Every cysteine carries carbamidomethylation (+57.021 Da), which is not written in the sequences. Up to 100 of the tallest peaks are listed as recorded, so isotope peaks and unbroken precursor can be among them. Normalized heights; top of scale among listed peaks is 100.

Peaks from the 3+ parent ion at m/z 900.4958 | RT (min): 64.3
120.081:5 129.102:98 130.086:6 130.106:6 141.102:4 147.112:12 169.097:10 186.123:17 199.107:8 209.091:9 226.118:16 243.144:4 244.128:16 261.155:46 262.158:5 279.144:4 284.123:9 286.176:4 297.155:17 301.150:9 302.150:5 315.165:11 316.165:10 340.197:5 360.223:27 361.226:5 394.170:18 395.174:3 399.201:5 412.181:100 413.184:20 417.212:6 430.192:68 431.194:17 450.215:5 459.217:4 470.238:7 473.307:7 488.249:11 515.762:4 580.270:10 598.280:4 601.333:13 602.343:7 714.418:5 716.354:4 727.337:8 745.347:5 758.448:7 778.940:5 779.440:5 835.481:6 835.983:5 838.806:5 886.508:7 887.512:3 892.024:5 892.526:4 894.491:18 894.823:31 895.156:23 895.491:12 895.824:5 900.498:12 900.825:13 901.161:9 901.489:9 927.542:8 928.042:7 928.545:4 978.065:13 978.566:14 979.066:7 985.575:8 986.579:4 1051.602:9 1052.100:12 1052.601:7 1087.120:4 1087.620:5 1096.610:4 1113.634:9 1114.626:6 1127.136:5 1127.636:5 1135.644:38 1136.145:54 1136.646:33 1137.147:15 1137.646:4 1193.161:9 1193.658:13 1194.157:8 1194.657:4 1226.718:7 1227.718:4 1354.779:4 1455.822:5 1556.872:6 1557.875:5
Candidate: EGKDPAFTALLTTQLQVQREIVNK (99%)
PTMs: none
Chemical formula: C119H199N33O38
Monoisotopic mass: 2698.4654 Da
Explained intensity: 91%
Bonds covered: 20 of 23
Taxon: Homo sapiens
Neutral mass: 2698.466 Da
Peak identities: 147.112 y1, 261.155 y2, 360.223 y3, 473.307 y4, 758.448 y6, 886.508 y7, 985.575 y8, 1113.634 y9, 1226.718 y10, 1354.779 y11, 1455.822 y12, 1556.872 y13, 778.940 y13^2, 835.481 y14^2, 892.024 y15^2, 927.542 y16^2, 978.065 y17^2, 1051.602 y18^2, 1087.120 y19^2, 1135.644 y20^2, 1193.161 y21^2, 315.165 b3, 430.192 b4, 598.280 b6, 745.347 b7, 459.217 b9^2, 515.762 b10^2, 129.102 y1-H2O, 130.086 y1-NH3, 243.144 y2-H2O, 244.128 y2-NH3, 1096.610 y9-NH3, 1127.136 y20-NH3^2, 297.155 b3-H2O, 412.181 b4-H2O, 580.270 b6-H2O, 727.337 b7-H2O, 450.215 b9-H2O^2, 894.491 parent-H2O^3, 900.498 parent^3, 141.102 int(PA-CO), 169.097 int(PA), 186.123 int(GK), 284.123 int(DPA), 286.176 int(TAL), 301.150 int(GKD), 316.165 int(PAF), 417.212 int(PAFT), 431.194 int(DPAF), 488.249 int(PAFTA), 601.333 int(PAFTAL), 120.081 Imm-F, 130.106 y1-H2O M+1, 262.158 y2 M+1, 361.226 y3 M+1, 413.184 b4-H2O M+1, 779.440 y13^2 M+1, 835.983 y14^2 M+1, 887.512 y7 M+1, 892.526 y15^2 M+1, 894.823 parent-H2O^3 M+1, 895.156 parent-H2O^3 M+2, 895.491 parent-H2O^3 M+3, 900.825 parent^3 M+1, 901.161 parent^3 M+2, 901.489 parent^3 M+3, 928.042 y16^2 M+1, 928.545 y16^2 M+2, 978.566 y17^2 M+1, 979.066 y17^2 M+2, 986.579 y8 M+1, 1052.100 y18^2 M+1, 1052.601 y18^2 M+2, 1087.620 y19^2 M+1, 1127.636 y20-NH3^2 M+1, 1136.145 y20^2 M+1, 1136.646 y20^2 M+2, 1137.147 y20^2 M+3, 1193.658 y21^2 M+1, 1194.157 y21^2 M+2, 1194.657 y21^2 M+3, 1227.718 y10 M+1, 1557.875 y13 M+1

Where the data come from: The sample was sourced from Homo sapiens. Ion dissociation was performed by HCD.